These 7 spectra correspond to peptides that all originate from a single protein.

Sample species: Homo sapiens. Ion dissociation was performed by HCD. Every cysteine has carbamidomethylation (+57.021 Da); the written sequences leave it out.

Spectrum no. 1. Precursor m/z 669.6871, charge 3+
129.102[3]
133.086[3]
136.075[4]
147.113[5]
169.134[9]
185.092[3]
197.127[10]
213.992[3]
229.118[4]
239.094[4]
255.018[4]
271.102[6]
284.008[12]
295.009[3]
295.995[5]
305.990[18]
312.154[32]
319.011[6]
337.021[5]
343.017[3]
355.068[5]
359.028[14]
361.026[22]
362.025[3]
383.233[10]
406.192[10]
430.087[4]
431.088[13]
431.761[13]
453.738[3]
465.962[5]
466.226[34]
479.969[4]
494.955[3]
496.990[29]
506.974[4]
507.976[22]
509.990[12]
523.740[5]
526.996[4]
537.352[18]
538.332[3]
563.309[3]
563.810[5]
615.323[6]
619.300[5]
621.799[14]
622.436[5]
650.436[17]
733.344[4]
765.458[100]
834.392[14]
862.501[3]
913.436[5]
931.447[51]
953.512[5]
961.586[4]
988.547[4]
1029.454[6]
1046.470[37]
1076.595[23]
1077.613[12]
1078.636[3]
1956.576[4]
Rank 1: ARPVILDPVDPTNNVSGDK
Probability: 99%
Marked peaks: 765.458 = b7, 931.447 = y9, 1046.470 = y10, 466.226 = y9++, 312.154 = int. DPV, 1076.595 = b10, 537.352 = b5, 650.436 = b6, 621.799 = y12++, 834.392 = y8, 431.761 = b8++, 406.192 = y4, 383.233 = b7++, 197.127 = int. PV, 169.134 = int. PV-CO, 1029.454 = y10-NH3, 147.113 = y1, 622.436 = a6, 523.740 = y10++, 619.300 = y6, 913.436 = y9-H2O, 733.344 = y7, 961.586 = b9, 229.118 = int. LD, 129.102 = y1-H2O

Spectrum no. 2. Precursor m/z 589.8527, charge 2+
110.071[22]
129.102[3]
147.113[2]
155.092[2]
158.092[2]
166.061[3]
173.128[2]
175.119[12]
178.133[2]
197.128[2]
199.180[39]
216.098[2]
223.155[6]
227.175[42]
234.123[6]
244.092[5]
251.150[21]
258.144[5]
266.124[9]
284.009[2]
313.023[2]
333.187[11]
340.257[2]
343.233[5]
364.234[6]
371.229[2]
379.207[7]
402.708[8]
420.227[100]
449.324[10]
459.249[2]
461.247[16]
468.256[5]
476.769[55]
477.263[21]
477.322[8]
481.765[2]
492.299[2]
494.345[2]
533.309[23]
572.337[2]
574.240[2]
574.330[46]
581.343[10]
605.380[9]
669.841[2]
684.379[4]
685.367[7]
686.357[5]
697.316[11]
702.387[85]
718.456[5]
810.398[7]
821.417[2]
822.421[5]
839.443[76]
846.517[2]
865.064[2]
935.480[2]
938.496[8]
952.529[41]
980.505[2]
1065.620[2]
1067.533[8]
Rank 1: ILLHQLQSAR
Probability: 99%
Marked peaks: 420.227 = y7++, 702.387 = y6, 839.443 = y7, 476.769 = y8++, 574.330 = y5, 227.175 = b2, 952.529 = y8, 199.180 = a2, 533.309 = y9++, 110.071 = imm(H), 251.150 = int. LH, 461.247 = y4, 175.119 = y1, 333.187 = y3, 581.343 = prec-NH3++, 449.324 = a4, 605.380 = b5, 266.124 = int. HQ, 477.322 = b4, 685.367 = y6-NH3, 379.207 = int. LHQ, 223.155 = int. LH-CO, 364.234 = int. LLH, 718.456 = b6, 468.256 = y8-NH3++, 822.421 = y7-NH3, 684.379 = y6-H2O, 1065.620 = y9, 846.517 = b7, 216.098 = int. QS, 158.092 = y1-NH3, 340.257 = b3

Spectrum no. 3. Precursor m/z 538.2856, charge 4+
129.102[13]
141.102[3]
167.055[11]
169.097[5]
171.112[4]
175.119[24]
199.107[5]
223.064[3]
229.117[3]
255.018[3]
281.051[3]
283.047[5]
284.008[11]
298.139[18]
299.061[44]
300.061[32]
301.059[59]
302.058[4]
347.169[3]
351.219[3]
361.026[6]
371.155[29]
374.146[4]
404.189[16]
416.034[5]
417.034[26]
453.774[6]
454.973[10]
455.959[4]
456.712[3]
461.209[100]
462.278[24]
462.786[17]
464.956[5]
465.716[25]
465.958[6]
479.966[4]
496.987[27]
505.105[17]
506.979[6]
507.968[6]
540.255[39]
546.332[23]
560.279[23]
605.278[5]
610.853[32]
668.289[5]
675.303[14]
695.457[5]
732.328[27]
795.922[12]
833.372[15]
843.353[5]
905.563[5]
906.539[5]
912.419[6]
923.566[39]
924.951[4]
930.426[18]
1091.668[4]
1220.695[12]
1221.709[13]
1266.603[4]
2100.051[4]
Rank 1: KTRPVILDPAEPTGDVGGGDR
Probability: 99%
Marked peaks: 461.209 = y5, 923.566 = b8, 610.853 = b11++, 371.155 = int. PTGD, 732.328 = y8, 465.716 = y10++, 175.119 = y1, 560.279 = y6, 546.332 = b10++, 298.139 = int. PAE, 930.426 = y10, 404.189 = y4, 833.372 = y9, 675.303 = y7, 1220.695 = b11, 795.922 = b15++, 453.774 = b8-NH3++, 912.419 = y10-H2O, 169.097 = int. PA, 605.278 = y13-H2O++, 199.107 = int. PT, 906.539 = b8-NH3, 905.563 = b8-H2O, 695.457 = b6, 1091.668 = b10, 171.112 = int. PT-CO, 456.712 = y10-H2O++, 347.169 = y3, 229.117 = int. LD, 141.102 = int. PA-CO

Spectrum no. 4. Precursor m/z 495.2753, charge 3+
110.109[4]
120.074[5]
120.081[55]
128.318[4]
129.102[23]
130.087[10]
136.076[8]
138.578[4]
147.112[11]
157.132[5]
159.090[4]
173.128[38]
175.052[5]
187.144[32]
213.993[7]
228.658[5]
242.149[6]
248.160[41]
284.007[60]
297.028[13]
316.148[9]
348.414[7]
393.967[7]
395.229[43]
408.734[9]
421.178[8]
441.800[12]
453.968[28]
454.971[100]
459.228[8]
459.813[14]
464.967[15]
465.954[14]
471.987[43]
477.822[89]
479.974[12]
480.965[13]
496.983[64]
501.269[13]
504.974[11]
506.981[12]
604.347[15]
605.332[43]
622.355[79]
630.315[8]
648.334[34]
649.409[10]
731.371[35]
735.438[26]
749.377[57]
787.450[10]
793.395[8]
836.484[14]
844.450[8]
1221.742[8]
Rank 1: KSLDGFTIQVFTK
Probability: 99%
Marked peaks: 622.355 = y5, 749.377 = b7, 120.081 = imm(F), 395.229 = y3, 605.332 = y5-NH3, 248.160 = y2, 731.371 = b7-H2O, 648.334 = b6, 735.438 = y6, 129.102 = y1-H2O, 604.347 = y5-H2O, 836.484 = y7, 501.269 = b5, 147.112 = y1, 130.087 = y1-NH3, 316.148 = int. SLD, 844.450 = b8-H2O, 242.149 = int. IQ

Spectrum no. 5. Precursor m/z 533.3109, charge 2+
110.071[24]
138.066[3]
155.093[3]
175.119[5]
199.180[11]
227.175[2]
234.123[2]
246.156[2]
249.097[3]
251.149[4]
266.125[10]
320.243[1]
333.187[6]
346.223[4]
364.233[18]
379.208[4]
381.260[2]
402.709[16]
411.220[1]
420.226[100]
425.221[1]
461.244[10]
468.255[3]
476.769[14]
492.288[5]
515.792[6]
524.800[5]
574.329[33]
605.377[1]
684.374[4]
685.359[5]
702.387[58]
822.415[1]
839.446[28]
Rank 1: LLHQLQSAR
Probability: 99%
Marked peaks: 420.226 = y7++, 702.387 = y6, 574.329 = y5, 839.446 = y7, 110.071 = imm(H), 364.233 = b3, 476.769 = y8++, 199.180 = a2, 266.125 = int. HQ, 461.244 = y4, 333.187 = y3, 175.119 = y1, 492.288 = b4, 685.359 = y6-NH3, 524.800 = prec-NH3++, 251.149 = int. LH, 379.208 = int. LHQ, 346.223 = b3-H2O, 684.374 = y6-H2O, 468.255 = y8-NH3++, 227.175 = b2, 246.156 = y2, 411.220 = y7-H2O++, 822.415 = y7-NH3, 605.377 = b5

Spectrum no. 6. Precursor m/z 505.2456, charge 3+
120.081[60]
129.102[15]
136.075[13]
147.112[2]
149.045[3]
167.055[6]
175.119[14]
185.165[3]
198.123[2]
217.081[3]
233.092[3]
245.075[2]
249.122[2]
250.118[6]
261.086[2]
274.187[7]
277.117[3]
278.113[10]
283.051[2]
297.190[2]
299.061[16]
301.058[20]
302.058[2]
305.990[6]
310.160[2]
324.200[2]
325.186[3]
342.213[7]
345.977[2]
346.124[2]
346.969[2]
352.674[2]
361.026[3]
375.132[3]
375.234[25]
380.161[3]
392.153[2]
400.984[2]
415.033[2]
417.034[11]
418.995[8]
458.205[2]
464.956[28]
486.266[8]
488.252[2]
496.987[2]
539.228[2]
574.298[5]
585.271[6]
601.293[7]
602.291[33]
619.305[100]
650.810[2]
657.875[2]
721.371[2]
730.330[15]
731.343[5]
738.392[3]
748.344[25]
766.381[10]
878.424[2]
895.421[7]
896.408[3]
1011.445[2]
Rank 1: KVNYNFEDETVR
Probability: 99%
Marked peaks: 619.305 = y5, 120.081 = imm(F), 602.291 = b5-NH3, 375.234 = y3, 748.344 = y6, 730.330 = y6-H2O, 175.119 = y1, 136.075 = imm(Y), 766.381 = b6, 278.113 = int. NY, 486.266 = y4-H2O, 895.421 = b7, 342.213 = b3, 274.187 = y2, 601.293 = y5-H2O, 250.118 = int. NY-CO, 217.081 = int. ED-CO, 738.392 = a6, 277.117 = int. FE, 325.186 = b3-NH3, 488.252 = b4-NH3, 346.124 = int. DET, 245.075 = int. ED, 310.160 = b5++, 392.153 = int. NYN, 249.122 = int. FE-CO, 324.200 = b3-H2O

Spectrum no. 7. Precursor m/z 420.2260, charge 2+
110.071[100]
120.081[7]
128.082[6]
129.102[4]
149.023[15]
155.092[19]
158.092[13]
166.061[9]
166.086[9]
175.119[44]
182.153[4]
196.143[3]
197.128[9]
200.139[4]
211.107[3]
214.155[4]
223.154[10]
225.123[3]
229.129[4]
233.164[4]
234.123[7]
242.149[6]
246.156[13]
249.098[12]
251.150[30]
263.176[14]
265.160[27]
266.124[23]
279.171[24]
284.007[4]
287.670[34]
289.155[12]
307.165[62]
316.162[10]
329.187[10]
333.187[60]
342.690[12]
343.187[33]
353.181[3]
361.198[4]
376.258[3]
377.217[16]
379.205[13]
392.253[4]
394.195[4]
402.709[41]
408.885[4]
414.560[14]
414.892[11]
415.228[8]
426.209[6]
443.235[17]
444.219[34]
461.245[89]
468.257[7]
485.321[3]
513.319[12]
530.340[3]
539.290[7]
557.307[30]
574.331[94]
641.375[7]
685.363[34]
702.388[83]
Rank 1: HQLQSAR
Probability: 99%
Marked peaks: 110.071 = imm(H), 574.331 = y5, 461.245 = y4, 702.388 = y6, 333.187 = y3, 175.119 = y1, 287.670 = y5++, 444.219 = y4-NH3, 685.363 = y6-NH3, 343.187 = y6-NH3++, 557.307 = y5-NH3, 266.124 = b2, 443.235 = y4-H2O, 246.156 = y2, 158.092 = y1-NH3, 379.205 = b3, 249.098 = b2-NH3, 342.690 = y6-H2O++, 316.162 = y3-NH3, 242.149 = int. QL, 214.155 = int. QL-CO, 229.129 = y2-NH3, 361.198 = b3-H2O

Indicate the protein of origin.
2'-5'-oligoadenylate synthase 2 (OAS2, P29728).

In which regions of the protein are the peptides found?
KSLDGFTIQVFTK (122-134), ILLHQLQSAR (279-288), LLHQLQSAR (280-288), HQLQSAR (282-288), ARPVILDPVDPTNNVSGDK (287-305), KVNYNFEDETVR (610-621), KTRPVILDPAEPTGDVGGGDR (630-650).

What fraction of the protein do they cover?
A total of 73 of 719 residues (10%).